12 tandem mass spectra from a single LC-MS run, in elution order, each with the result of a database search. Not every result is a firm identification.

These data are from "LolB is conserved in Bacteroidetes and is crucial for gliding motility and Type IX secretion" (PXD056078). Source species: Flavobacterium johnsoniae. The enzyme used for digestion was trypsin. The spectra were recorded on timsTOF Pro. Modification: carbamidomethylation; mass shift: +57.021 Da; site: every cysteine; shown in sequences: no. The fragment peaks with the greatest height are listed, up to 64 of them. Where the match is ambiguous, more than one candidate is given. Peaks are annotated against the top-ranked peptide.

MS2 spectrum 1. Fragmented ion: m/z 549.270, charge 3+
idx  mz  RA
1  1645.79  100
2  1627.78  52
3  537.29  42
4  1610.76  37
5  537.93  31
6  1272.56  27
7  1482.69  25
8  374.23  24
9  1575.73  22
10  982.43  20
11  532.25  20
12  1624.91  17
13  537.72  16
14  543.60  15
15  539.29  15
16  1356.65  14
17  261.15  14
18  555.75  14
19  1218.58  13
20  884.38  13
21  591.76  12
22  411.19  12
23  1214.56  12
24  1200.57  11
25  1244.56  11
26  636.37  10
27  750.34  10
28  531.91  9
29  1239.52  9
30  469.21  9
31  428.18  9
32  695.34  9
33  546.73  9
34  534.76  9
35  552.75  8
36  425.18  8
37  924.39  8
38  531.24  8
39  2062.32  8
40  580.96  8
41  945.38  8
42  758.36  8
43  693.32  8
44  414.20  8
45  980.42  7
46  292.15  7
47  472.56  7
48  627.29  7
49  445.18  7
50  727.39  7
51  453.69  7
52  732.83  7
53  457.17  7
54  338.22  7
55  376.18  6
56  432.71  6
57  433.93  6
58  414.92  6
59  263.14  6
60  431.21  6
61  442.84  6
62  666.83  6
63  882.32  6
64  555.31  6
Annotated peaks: b7-NH3++ = 425.18, b8-NH3++ = 453.69, b10-NH3++ = 546.73, y10++ = 552.75, y5 = 636.37, b12++ = 693.32, b6 = 727.39, b13++ = 750.34, a11 = 1244.56, b11 = 1272.56, p = 1645.79
Possible sequences: {"KYHLGQDGSVYLNK, carrying an aluminium ion in place of three protons (+23.958 Da) at an undetermined site": "possible, 40%"}
Neutral mass: 1644.788 Da

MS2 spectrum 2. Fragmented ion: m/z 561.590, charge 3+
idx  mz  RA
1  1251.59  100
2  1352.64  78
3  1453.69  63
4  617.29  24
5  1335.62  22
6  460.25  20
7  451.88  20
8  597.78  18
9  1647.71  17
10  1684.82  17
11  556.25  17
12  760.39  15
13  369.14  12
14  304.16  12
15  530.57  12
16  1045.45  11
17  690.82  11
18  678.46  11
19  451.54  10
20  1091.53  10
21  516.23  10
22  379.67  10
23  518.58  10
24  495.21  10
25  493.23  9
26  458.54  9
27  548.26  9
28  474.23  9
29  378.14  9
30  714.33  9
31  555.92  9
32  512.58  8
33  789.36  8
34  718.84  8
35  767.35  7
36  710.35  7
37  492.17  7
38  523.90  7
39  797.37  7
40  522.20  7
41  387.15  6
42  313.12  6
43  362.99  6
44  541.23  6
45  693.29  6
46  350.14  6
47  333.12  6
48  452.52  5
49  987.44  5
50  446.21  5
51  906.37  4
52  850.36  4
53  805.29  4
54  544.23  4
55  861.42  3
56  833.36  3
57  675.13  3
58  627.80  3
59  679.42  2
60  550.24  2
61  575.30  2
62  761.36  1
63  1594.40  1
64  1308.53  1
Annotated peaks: y2 = 304.16, b3-H2O = 313.12, y4 = 460.25, y9++ = 548.26, p-NH3+++ = 555.92, y10++ = 597.78, y11-H2O++ = 617.29, y13-NH3++ = 718.84, y6 = 760.39, y7 = 861.42, b9-NH3 = 906.37, y11 = 1251.59, y12-NH3 = 1335.62, y12 = 1352.64, y13 = 1453.69
Possible sequences: {"DNTTGVD[Dehydrated]HTWNGVER": "likely, 80%", "DNTTGVDHT[Dehydrated]WNGVER": "unlikely, 5%"}
The site of the modification is ambiguous.
Neutral mass: 1681.748 Da

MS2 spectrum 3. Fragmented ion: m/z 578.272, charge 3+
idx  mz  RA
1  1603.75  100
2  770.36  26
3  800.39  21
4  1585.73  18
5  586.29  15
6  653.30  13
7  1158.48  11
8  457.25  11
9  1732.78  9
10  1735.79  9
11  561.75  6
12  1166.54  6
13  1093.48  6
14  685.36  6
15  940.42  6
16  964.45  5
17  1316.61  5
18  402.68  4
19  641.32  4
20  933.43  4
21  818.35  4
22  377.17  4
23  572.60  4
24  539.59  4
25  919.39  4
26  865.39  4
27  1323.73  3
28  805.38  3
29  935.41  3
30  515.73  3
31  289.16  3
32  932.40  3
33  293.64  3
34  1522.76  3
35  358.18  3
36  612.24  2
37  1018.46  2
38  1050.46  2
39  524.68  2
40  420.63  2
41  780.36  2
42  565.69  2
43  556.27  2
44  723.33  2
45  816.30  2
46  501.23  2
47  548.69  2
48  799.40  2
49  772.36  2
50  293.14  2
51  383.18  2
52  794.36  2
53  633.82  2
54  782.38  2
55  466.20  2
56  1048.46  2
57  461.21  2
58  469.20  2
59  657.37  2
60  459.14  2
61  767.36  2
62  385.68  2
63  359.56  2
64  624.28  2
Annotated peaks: y2 = 289.16, b3 = 358.18, y6-NH3++ = 377.17, y6++ = 385.68, b4 = 457.25, p-NH3+++ = 572.60, b5 = 586.29, a6 = 657.37, b6 = 685.36, y6 = 770.36, b7-H2O = 782.38, b7 = 800.39, y7 = 933.43, y8 = 1048.46
Possible sequences: {"RSNVEVDYWTPD[Dehydrated]NR": "possible, 55%", "RSNVEVDYWT[Dehydrated]PDNR": "unlikely, 30%"}
The site of the modification is ambiguous.
Source protein: TonB-linked outer membrane protein, SusC/RagA family (SAMN05444388_11739, A0A1M5VFT2)
Neutral mass: 1731.794 Da

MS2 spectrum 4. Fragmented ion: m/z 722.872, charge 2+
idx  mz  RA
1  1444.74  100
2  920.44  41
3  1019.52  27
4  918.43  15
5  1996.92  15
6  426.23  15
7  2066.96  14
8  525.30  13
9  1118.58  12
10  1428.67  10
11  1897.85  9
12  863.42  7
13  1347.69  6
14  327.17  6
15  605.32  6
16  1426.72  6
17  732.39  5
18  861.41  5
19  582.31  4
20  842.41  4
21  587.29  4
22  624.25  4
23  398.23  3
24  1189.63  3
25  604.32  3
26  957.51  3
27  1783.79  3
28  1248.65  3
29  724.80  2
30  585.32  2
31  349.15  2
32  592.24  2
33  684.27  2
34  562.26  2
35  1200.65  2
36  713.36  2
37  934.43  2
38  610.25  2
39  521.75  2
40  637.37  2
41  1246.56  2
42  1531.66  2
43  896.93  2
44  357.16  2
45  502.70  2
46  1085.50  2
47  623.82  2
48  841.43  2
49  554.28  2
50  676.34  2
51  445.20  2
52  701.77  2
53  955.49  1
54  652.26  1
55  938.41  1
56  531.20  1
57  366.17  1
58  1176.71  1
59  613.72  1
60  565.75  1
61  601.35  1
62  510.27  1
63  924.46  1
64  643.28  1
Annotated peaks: b4 = 327.17, internal-MQP = 357.16, b5 = 426.23, y10++ = 510.27, b6 = 525.30, y6-NH3 = 587.29, y6 = 604.32, y13++ = 623.82, b8 = 713.36, y7 = 732.39, b9 = 841.43, y8 = 863.42, y9 = 920.44, y10 = 1019.52, y11 = 1118.58, y12 = 1189.63, y14 = 1347.69, p = 1444.74
Possible sequences: {"PTGAVVGMQPFGGAR": "confident, 99%"}
Molecular formula: C63H101N19O18S
Neutral mass: 1443.729 Da

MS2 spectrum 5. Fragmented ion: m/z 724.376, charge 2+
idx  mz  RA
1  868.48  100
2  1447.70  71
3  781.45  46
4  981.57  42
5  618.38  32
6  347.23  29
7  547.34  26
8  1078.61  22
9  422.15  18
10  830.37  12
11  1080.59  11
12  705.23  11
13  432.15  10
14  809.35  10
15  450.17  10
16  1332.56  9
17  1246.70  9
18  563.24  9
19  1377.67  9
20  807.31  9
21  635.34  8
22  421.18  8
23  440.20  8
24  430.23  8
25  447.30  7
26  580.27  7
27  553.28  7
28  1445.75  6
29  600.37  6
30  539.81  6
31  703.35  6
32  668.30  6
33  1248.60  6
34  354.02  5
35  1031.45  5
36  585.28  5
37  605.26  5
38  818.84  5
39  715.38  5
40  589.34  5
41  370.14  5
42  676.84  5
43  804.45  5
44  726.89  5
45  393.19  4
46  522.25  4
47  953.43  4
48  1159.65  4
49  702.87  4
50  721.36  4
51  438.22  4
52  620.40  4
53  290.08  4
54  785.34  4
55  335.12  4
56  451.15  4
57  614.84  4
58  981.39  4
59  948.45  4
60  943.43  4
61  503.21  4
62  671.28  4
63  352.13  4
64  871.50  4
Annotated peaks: y3 = 347.23, b4-H2O = 352.13, b4 = 370.14, y10++ = 539.81, y5 = 547.34, b6-NH3 = 563.24, b6 = 580.27, y6-H2O = 600.37, y6 = 618.38, p-H2O++ = 715.38, y7 = 781.45, b8 = 830.37, y8 = 868.48, y9 = 981.57, y10 = 1078.61
Possible sequences: {"SN[Ammonia-loss]NAPISYATVSIK": "unlikely, 25%", "SN[Ammonia-loss]NAPISYATVSLK": "unlikely, 25%", "SNN[Ammonia-loss]APISYATVSIK": "unlikely, 25%"}
Neutral mass: 1446.737 Da

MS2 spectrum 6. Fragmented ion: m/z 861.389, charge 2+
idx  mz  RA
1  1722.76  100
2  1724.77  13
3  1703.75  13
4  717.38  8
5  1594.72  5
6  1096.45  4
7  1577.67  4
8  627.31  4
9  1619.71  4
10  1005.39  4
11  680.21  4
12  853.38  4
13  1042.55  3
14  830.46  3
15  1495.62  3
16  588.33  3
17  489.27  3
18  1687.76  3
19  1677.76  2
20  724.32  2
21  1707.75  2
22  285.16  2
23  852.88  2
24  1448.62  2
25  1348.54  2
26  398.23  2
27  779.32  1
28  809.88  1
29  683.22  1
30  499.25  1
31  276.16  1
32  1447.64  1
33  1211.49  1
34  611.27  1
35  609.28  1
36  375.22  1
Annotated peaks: y2 = 276.16, b4 = 285.16, y3 = 375.22, y4 = 489.27, y5 = 588.33, b7 = 680.21, y6 = 717.38, y7 = 830.46, p-NH3++ = 852.88, p-NH3++ isotope = 853.38, b10 = 1005.39, y9 = 1042.55
Possible sequences: {"GAVGINDPDIEVNVEK with an iron(III) ion in place of three protons (+52.911 Da) (unlocalised)": "probable, 90%"}
Source protein: Chemotaxis protein MotB (SAMN05444388_11065, A0A1M5SNU0)
Neutral mass: 1720.763 Da

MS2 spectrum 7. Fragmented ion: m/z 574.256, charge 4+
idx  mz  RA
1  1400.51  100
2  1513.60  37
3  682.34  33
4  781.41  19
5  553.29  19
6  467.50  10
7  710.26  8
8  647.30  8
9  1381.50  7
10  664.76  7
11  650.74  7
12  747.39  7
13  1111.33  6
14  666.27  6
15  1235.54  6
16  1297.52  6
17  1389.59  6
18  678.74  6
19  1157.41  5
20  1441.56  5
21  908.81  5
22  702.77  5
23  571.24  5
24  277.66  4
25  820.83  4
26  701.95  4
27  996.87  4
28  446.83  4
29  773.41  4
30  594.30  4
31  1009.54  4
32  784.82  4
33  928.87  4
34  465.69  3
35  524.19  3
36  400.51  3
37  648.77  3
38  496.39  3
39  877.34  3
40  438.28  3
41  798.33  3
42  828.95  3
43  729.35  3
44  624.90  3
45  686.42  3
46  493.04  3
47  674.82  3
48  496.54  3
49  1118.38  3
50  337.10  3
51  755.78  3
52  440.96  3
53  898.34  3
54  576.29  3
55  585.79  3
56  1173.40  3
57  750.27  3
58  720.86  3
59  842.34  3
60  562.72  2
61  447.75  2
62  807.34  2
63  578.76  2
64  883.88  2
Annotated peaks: y7++ = 447.75, y4 = 553.29, y5 = 682.34, y6 = 781.41, y8 = 1009.54, b10 = 1157.41, b12 = 1400.51, b13 = 1513.60
Possible sequences: {"TSQNSELNNMQDLVEDYKK plus a potassium ion in place of a proton (+37.956 Da), site not determined": "possible, 40%"}
Neutral mass: 2292.995 Da

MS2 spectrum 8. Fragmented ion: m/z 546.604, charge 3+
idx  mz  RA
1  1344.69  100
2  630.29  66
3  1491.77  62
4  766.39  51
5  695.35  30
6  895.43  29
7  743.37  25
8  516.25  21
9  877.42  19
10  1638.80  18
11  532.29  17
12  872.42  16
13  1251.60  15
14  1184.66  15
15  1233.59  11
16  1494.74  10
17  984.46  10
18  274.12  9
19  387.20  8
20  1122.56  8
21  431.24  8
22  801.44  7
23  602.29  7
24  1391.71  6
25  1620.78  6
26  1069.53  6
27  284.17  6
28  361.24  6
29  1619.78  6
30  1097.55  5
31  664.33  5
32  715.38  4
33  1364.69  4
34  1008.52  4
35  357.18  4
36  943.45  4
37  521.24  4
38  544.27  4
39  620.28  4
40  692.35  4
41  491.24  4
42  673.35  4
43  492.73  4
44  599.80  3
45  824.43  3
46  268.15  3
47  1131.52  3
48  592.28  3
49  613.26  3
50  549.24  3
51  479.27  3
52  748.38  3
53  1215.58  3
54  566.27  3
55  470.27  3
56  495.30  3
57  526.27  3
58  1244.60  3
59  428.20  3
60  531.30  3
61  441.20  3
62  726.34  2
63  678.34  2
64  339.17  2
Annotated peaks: -
Possible sequences: no confident match
Neutral mass: 1636.790 Da

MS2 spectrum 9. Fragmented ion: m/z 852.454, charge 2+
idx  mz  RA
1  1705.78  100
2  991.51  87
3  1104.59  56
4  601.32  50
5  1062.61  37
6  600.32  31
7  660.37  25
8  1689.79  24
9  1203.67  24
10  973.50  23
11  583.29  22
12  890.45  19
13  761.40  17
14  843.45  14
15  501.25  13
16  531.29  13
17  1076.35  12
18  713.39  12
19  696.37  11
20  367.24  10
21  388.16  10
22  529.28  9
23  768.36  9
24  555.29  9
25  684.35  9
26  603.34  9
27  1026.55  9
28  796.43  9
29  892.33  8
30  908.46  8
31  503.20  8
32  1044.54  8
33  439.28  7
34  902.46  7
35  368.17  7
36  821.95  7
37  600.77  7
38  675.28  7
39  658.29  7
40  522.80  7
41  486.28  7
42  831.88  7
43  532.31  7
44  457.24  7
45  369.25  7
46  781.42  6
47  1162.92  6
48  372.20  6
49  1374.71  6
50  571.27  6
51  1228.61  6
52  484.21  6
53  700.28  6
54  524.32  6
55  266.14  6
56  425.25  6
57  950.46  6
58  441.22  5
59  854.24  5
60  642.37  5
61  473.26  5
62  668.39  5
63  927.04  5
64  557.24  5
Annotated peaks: y9-H2O++ = 372.20, b5 = 501.25, y6 = 532.31, b6-NH3 = 583.29, b6 = 600.32, y7 = 603.34, y8 = 660.37, b7-NH3 = 696.37, b7 = 713.39, y9 = 761.40, y16++ = 781.42, b8-H2O = 796.43, p-H2O++ = 843.45, y10 = 890.45, y11-H2O = 973.50, y11 = 991.51, b10-H2O = 1026.55, b10 = 1044.54, y12 = 1104.59, y13 = 1203.67
Possible sequences: {"AALNMVITETGAGSAVAK": "confident, 99%"}
Molecular formula: C72H126N20O25S
Neutral mass: 1702.893 Da
Termini: one end was not made by the enzyme

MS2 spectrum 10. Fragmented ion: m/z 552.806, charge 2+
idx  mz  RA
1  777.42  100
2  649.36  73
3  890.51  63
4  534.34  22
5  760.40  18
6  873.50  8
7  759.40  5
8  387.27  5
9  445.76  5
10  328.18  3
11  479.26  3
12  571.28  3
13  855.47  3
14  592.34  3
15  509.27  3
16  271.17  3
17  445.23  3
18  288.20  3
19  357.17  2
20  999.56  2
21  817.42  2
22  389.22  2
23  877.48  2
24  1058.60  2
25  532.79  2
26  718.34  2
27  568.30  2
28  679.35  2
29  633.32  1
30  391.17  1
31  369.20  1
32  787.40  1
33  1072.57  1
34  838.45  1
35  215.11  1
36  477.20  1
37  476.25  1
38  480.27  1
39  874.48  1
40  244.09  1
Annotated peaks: b2 = 215.11, y2-NH3 = 271.17, y2 = 288.20, b3 = 328.18, y3 = 387.27, y6++ = 389.22, y7++ = 445.76, y4 = 534.34, b5 = 571.28, y5 = 649.36, b6 = 718.34, y6-NH3 = 760.40, y6 = 777.42, b7 = 817.42, y7-NH3 = 873.50, y7 = 890.51
Possible sequences: {"DVIQDFVIR": "confident, 99%"}
Molecular formula: C50H81N13O15
Neutral mass: 1103.597 Da
Termini: one end was not made by the enzyme

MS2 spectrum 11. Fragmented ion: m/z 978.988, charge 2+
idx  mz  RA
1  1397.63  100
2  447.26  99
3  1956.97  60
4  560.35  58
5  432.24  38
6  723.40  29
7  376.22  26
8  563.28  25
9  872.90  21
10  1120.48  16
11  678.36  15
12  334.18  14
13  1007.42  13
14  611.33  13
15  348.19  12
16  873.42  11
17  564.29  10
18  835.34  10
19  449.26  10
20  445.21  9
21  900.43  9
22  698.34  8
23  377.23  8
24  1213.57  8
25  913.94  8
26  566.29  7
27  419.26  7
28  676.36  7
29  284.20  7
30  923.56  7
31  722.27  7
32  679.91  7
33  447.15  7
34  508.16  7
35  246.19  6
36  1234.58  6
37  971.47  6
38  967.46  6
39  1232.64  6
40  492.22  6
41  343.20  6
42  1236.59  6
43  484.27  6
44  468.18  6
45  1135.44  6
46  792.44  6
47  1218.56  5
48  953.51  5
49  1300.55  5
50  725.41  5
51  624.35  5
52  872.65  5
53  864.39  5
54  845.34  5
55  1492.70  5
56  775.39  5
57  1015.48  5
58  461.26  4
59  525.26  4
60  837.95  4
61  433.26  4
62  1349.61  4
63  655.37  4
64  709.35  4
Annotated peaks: b3 = 376.22, a4 = 419.26, y4 = 432.24, b4 = 447.26, internal-YNDD = 508.16, b5 = 560.35, y5 = 563.28, y6 = 676.36, b6 = 723.40, y15-NH3++ = 864.39, y15++ = 872.90, y8-NH3 = 873.42, y11 = 1234.58, y12 = 1397.63, y13-H2O = 1492.70
Possible sequences: {"VIYAIYNDDDVLMN[Deamidated]AVK": "unlikely, 35%"}
Neutral mass: 1955.961 Da

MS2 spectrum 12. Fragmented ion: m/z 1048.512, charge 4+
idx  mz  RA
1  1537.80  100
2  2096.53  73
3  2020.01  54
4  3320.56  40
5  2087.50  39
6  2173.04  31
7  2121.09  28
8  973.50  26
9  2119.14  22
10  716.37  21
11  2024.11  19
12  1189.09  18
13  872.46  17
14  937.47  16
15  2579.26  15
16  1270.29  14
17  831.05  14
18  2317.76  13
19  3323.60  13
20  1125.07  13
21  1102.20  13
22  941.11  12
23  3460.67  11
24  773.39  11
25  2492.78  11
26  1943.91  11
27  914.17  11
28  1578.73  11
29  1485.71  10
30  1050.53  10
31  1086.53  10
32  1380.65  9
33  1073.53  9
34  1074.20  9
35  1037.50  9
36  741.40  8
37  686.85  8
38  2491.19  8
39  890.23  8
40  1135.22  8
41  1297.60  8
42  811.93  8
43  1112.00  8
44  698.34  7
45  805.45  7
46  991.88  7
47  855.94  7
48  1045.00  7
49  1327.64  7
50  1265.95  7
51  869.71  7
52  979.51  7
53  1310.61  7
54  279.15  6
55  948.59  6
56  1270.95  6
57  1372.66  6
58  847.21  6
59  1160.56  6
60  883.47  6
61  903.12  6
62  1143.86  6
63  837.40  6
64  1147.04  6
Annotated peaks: b7-H2O = 698.34, b7 = 716.37, b8 = 773.39, b9 = 872.46, b10 = 973.50, y30+++ = 1073.53, y22++ = 1189.09, b15 = 1485.71, y15 = 1537.80, b19 = 1943.91, y19 = 2020.01, y23 = 2491.19
Possible sequences: {"N[Deamidated]GLVSMLGVTNGNLNQSNEEVFYTAGPNTNTTHSPSILAK": "likely, 80%"}
Neutral mass: 4190.019 Da